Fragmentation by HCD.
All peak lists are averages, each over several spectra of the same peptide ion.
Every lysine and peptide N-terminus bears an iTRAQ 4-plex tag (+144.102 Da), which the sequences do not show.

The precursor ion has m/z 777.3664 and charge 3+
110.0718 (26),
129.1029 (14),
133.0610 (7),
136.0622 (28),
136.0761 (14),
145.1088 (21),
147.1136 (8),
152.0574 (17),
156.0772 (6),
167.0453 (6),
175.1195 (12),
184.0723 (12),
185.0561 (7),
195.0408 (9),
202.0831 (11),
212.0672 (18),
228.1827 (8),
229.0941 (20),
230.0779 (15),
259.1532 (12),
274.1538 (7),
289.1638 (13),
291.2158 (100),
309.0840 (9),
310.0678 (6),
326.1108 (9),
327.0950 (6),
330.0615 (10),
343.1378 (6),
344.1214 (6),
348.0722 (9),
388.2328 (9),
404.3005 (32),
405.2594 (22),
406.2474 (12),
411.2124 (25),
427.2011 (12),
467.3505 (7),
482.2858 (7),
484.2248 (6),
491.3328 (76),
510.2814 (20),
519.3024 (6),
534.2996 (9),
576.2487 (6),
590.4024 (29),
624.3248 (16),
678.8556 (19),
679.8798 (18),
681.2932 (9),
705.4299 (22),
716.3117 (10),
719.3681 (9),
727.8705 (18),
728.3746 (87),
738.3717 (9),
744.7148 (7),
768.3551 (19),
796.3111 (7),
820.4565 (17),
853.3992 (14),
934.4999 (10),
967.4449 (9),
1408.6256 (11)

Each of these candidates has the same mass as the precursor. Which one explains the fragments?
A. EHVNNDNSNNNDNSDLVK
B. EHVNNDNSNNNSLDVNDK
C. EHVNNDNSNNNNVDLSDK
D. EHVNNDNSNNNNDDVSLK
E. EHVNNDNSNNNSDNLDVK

EHVNNDNSNNNNDDVSLK, listed as D. Totals of matched b and y ions: 12 for A, 12 for B, 13 for C, 16 for D and 11 for E.

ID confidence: 99%
Ions assigned: Imm-H 110.07, tag ion 145.11, int(NS-18) 184.07, int(NS) 202.08, int(NN) 229.09, int(ND) 230.08, b1 274.15, y1 291.22, int(NNN) 343.14, int(NND) 344.12, y2 404.30, b2 411.21, b6(2+) 427.20, a3 482.29, b7(2+) 484.22, y3 491.33, b3 510.28, b9-17(2+) 576.25, y4 590.40, b4 624.32, y5 705.43, b5 738.37, y6 820.46, b6 853.40, y7 934.50, b7 967.44